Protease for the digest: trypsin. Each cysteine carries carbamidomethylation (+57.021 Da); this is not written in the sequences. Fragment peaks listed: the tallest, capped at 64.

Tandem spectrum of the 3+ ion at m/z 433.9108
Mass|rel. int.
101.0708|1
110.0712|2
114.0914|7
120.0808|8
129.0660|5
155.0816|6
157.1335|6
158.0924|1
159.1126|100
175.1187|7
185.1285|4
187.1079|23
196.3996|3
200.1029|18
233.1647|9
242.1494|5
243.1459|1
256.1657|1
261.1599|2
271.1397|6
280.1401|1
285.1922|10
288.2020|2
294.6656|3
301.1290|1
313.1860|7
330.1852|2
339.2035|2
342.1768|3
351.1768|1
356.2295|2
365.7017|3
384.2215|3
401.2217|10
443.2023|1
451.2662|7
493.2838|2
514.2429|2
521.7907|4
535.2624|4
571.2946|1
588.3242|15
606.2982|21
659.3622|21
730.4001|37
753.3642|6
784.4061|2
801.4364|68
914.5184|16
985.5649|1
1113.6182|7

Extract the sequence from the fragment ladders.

Given a precursor m/z of 433.9108 and a charge of 3+, the neutral mass equals 1298.711 Da.

y ladder from the C-terminus, baseline water + proton = 19.018:
y1 175.1187: +156.1009 = R
y2 288.2020: +113.0833 = L/I
y3 451.2662: +163.0642 = Y
y4 588.3242: +137.0580 = H
y5 659.3622: +71.0380 = A
y6 730.4001: +71.0379 = A
y7 801.4364: +71.0363 = A
y8 914.5184: +113.0820 = L/I
y9 985.5649: +71.0465 = A
y(n) 1113.6182: +128.0533 = a gap that fits Q, or A + G (order open)
Delta (MH+ - last y): 186.10 = a gap that fits S + V (order open)

Reading, N- to C-terminus: <186.10><128.0533>ALAAAHYLR (unresolved stretches are given as masses). Mass does not tell L from I, so L stands for either.

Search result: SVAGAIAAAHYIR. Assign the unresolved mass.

Gap 186.10 -> SV (186.100)
Gap 128.0533 -> AG (128.059)
The whole peptide comes to 1298.710 Da, against 1298.711 measured.

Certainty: confident
Identified fragments: 175.12 -> y1 +R; 288.20 -> y2 +I; 451.27 -> y3 +Y; 588.32 -> y4 +H; 294.67 -> y4++; 659.36 -> y5 +A; 330.19 -> y5++; 730.40 -> y6 +A; 365.70 -> y6++; 801.44 -> y7 +A; 401.22 -> y7++; 914.52 -> y8 +I; 985.56 -> y9 +A; 493.28 -> y9++; 521.79 -> y10++ +G; 1113.62 -> y11 +A; 187.11 -> b2 +SV; 158.09 -> y1-NH3; 571.29 -> y4-NH3; 784.41 -> y7-NH3; 159.11 -> a2; 101.07 -> int(AG-CO); 129.07 -> int(AG); 157.13 -> int(AI-CO); 185.13 -> int(AI); 200.10 -> int(AGA); 242.15 -> int(GAI); 256.17 -> int(AIA); 280.14 -> int(AAH); 301.13 -> int(HY); 313.19 -> int(AGAI); 351.18 -> int(AAAH); 443.20 -> int(AAHY); 110.07 -> imm. H